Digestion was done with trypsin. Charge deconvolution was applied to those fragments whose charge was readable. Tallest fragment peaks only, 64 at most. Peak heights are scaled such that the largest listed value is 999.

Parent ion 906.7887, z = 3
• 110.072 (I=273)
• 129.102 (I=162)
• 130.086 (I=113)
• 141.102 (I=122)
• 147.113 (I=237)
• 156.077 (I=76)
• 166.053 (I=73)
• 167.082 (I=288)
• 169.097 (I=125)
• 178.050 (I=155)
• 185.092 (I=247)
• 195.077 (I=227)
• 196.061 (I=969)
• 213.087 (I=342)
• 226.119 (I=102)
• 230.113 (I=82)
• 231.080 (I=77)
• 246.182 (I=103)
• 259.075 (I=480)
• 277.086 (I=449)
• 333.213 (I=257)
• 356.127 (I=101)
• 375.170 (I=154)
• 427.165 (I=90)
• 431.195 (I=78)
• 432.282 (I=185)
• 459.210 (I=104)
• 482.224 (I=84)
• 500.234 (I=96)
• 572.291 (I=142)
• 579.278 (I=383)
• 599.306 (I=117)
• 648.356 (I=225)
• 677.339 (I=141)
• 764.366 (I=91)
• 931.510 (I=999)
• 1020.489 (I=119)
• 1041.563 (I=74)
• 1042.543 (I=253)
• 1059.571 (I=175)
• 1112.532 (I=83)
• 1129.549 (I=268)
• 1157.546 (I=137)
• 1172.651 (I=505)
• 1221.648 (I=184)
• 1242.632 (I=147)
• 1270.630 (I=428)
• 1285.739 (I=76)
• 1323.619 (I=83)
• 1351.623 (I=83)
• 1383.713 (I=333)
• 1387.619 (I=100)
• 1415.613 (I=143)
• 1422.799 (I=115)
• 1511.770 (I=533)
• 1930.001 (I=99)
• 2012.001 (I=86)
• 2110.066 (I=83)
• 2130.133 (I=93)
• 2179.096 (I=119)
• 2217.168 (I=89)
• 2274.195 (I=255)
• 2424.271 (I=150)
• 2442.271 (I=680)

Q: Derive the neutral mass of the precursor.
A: 2717.344 Da, where the mass equals 3 times (m/z − 1.00728).

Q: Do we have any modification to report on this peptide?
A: Yes, as follows: oxidation on M2.

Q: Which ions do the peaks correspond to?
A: 147.11 [y1 +K], 246.18 [y2 +V], 333.21 [y3 +S], 432.28 [y4 +V], 648.36 [y6 +SE], 931.51 [y9 +PSV], 1059.57 [y10 +Q], 1172.65 [y11 +I], 1285.74 [y12 +I], 1422.80 [y13 +H], 1930.00 [y17], 2130.13 [y19 +SI], 2217.17 [y20 +S], 2274.20 [y21 +G], 2442.27 [y23 +PA], 1221.65 [y23 2+], 277.09 [b2 +EM(ox)], 129.10 [y1-H2O], 130.09 [y1-NH3], 1041.56 [y10-H2O], 1042.54 [y10-NH3], 2424.27 [y23-H2O], 213.09 [b2-CH4SO], 259.08 [b2-H2O], 356.13 [b3-H2O], 427.17 [b4-H2O], 1415.61 [b13-H2O], 141.10 [internal-PA-CO], 167.08 [internal-PS-H2O], 169.10 [internal-PA], 185.09 [internal-PS], 226.12 [internal-QP], 500.23 [internal-PSVSE], 599.31 [internal-PSVSEV], 110.07 [immonium H]

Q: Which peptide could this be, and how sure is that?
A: EM(ox)PAGSSINHQQHIIQPSVSEVSVK, probability 0.99

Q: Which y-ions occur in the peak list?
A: y1, y2, y3, y4, y6, y9, y10, y11, y12, y13, y17, y19, y20, y21 and y23.

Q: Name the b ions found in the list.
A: b2.

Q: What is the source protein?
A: SFRICE_003730 (SFRICE_003730, A0A2H1W1L5, Spodoptera frugiperda), residues 263 to 287 (shared; other genes: 1).